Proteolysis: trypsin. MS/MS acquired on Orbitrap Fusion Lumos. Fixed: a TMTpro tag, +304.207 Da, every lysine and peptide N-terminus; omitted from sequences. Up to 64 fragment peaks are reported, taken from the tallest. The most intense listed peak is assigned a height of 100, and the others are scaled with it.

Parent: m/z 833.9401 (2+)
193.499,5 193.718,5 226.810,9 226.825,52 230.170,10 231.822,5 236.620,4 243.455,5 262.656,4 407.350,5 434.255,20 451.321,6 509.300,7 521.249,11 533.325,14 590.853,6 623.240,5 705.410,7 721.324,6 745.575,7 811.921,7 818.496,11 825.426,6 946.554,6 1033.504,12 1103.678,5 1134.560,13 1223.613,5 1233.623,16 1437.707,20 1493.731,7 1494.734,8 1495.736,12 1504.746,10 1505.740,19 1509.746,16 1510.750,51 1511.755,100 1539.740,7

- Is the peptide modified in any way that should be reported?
  None.

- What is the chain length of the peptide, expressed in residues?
  It contains 12 residues.

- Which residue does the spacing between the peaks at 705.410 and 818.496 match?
  The spacing comes out at 113.086. That corresponds to leucine or isoleucine (L/I), residue mass 113.084.

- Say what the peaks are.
  y4+ 521.249, y6+ 721.324, y9+ 1033.504, y10+ 1134.560, y11+ 1233.623, b1+ 434.255, b2+ 533.325, b4+ 705.410, b5+ 818.496, b6+ 946.554, precursor-NH3++ 825.426

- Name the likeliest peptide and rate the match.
  * EVTAIQAENMTR: secure

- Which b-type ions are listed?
  b1, b2, b4, b5 and b6.